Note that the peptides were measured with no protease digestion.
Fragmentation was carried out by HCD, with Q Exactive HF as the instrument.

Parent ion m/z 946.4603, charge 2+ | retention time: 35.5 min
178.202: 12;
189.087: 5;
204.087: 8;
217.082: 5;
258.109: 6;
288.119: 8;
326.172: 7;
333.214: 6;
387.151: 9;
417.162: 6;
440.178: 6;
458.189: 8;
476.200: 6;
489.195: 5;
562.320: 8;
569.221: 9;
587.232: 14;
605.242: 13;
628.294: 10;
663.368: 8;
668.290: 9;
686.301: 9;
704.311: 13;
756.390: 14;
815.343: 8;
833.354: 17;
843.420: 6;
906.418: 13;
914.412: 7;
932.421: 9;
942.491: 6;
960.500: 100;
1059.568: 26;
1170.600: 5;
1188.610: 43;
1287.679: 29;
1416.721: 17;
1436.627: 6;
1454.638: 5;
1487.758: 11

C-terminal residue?
It is valine (V).

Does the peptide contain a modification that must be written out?
Nope.

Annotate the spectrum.
| m/z | ion |
|---|---|
| 189.087 | b2 |
| 217.082 | int(SE) |
| 258.109 | b3-H2O |
| 288.119 | int(SEA) |
| 326.172 | int(EVP) |
| 333.214 | y3 |
| 387.151 | b4-H2O |
| 417.162 | int(SEAE) |
| 458.189 | b5-H2O |
| 476.200 | b5 |
| 562.320 | y6 |
| 587.232 | b6-H2O |
| 605.242 | b6 |
| 663.368 | y7 |
| 686.301 | b7-H2O |
| 704.311 | b7 |
| 815.343 | b8-H2O |
| 833.354 | b8 |
| 843.420 | y17-H2O^2 |
| 914.412 | b9-H2O |
| 932.421 | b9 |
| 942.491 | y10-H2O |
| 960.500 | y10 |
| 1059.568 | y11 |
| 1170.600 | y12-H2O |
| 1188.610 | y12 |
| 1287.679 | y13 |
| 1416.721 | y14 |
| 1487.758 | y15 |

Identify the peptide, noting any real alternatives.
STSEAEVEVPAETSAAKSV
Conf.: almost certain, 99%